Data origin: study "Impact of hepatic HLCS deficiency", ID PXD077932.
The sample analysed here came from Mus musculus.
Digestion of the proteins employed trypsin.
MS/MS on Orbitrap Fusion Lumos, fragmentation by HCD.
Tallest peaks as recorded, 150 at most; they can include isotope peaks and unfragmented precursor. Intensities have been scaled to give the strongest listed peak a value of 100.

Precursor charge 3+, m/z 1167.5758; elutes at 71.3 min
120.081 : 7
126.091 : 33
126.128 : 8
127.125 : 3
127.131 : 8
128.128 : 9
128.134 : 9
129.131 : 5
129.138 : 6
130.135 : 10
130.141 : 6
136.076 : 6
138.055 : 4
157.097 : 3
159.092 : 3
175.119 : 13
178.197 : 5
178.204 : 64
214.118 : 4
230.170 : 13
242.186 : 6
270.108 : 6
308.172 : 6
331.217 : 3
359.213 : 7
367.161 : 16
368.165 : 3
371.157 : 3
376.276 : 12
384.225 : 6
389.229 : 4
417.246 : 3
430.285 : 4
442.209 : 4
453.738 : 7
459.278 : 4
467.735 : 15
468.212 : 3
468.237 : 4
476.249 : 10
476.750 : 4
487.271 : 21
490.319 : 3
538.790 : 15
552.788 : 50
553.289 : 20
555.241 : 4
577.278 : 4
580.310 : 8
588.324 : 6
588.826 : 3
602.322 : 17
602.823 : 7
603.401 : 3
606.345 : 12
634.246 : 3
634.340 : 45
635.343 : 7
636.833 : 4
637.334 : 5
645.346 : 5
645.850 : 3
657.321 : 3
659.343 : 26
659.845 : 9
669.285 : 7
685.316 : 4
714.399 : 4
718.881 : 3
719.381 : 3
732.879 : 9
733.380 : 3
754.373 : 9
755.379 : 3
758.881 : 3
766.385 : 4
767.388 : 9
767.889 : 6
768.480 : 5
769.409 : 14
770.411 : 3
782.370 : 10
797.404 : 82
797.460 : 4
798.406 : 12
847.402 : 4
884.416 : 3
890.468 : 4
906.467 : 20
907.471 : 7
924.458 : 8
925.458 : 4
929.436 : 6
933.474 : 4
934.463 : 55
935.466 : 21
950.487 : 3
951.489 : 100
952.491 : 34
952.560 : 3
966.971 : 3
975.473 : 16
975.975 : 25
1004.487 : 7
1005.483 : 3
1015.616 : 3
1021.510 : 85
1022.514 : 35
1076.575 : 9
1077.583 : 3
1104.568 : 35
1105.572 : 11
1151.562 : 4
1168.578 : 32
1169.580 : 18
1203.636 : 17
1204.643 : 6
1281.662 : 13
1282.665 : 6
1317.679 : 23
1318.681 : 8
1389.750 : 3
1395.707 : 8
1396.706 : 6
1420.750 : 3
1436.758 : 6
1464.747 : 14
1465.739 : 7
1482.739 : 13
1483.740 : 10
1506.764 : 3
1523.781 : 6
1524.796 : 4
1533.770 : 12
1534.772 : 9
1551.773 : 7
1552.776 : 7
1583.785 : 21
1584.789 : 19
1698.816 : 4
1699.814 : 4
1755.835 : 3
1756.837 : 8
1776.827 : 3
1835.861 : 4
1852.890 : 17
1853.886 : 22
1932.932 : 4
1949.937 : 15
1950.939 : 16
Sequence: (+229.16)-EQFYHK(+42.01)VNFSPPGDTSNLFPGTWYLER, probability 90%
Molecular formula: C161[13C]4H231N38[15N]O46; Calculated mass: 3499.7040 Da; Error: +0.4 ppm; Share of listed intensity explained: 72%; Backbone bonds with an ion: 23 of 26; Source protein: Hydroxymethylglutaryl-CoA synthase, mitochondrial (Hmgcs2, P54869); Order not fixed by the main ion series: L18-F19, G21-T22, L25-E26
Fragment assignments: 1021.510 y8, 797.404 b4, 934.463 b5, 552.788 b6^2, 634.340 b3, 1022.514 y8 M+1, 1104.568 b6, 126.091 Imm-K(ac)-NH3, 659.343 b8^2, 975.975 y17^2 M+1, 1317.679 b8, 1853.886 y16 M+1, 487.271 b2, 1583.785 y13, 935.466 b5 M+1, 553.289 b6^2 M+1, 906.467 a5, 1584.789 y13 M+1, 1852.890 y16, 1203.636 b7, 602.322 b7^2, 367.161 internal PPGD, 1950.939 y17 M+1, 975.473 y17^2, 1949.937 y17, 467.735 b5^2, 769.409 a4, 1464.747 b9, 1281.662 y10, 1482.739 y12, 175.119 y1, 230.170 tag ion, 798.406 b4 M+1, 1533.770 b10-H2O, 606.345 a3, 1105.572 b6 M+1, 130.135 reporter, 1483.740 y12 M+1, 128.128 reporter, 732.879 b9^2, 659.845 b8^2 M+1, 1534.772 b10-H2O M+1, 128.134 reporter, 1076.575 a6, 767.388 b10-H2O^2, 126.128 reporter, 924.458 y7, 1395.707 y11, 1318.681 b8 M+1, 127.131 reporter, 580.310 y4, 1465.739 b9 M+1, 907.471 a5 M+1, 602.823 b7^2 M+1, 1004.487 y8-NH3, 1552.776 b10 M+1, 120.081 Imm-F, 359.213 b1, 1551.773 b10, 635.343 b3 M+1, 1282.665 y10 M+1, 130.141 reporter, 1523.781 a10, 1204.643 b7 M+1, 136.076 Imm-Y, 308.172 internal HK(+42.01), 767.889 b10-H2O^2 M+1, 1436.758 a9, 129.138 reporter, 270.108 internal PGD, 1396.706 y11 M+1, 384.225 internal K(+42.01)VN, 129.131 reporter, 468.237 b5^2 M+1, 1151.562 y9-NH3, 1698.816 y14, 766.385 y5, 1699.814 y14 M+1, 1524.796 a10 M+1, 442.209 internal PGTW, 1835.861 y16-NH3, 459.278 a2, 214.118 internal VN, 925.458 y7 M+1, 555.241 internal PPGDTS, 159.092 Imm-W, 770.411 a4 M+1, 331.217 a1, 1005.483 y25^3, 127.125 reporter, 733.380 b9^2 M+1, 1755.835 y15, 368.165 internal PPGD M+1, 417.246 y3, 468.212 internal PPGDT, 1077.583 a6 M+1, 371.157 internal PGDT